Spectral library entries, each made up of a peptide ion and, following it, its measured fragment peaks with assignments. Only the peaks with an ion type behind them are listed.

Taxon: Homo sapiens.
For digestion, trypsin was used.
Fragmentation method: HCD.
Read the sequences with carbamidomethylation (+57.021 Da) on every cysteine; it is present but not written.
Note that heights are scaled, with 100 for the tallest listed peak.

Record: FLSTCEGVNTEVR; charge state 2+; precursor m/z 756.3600
120.08 92 imm. F / 133.04 17 imm. C(cam) / 161.09 3 int. ST-CO /
171.08 4 int. ST-H2O / 175.12 22 y1+ / 189.09 8 int. ST /
201.12 4 int. LS / 233.17 100 a2+ / 261.16 55 b2+ /
262.09 9 int. TC / 274.19 17 y2+ / 290.08 7 int. CE /
330.18 6 b3-H2O+ / 347.10 3 int. CEG / 348.19 15 b3+ /
403.23 9 y3+ / 431.23 4 b4-H2O+ / 504.28 12 y4+ /
618.32 41 y5+ / 717.39 12 y6+ / 774.41 60 y7+ /
903.45 49 y8+ / 1046.46 3 y9-NH3+ / 1063.49 51 y9+ /
1164.53 31 y10+ / 1251.56 80 y11+
Confidence: 0.99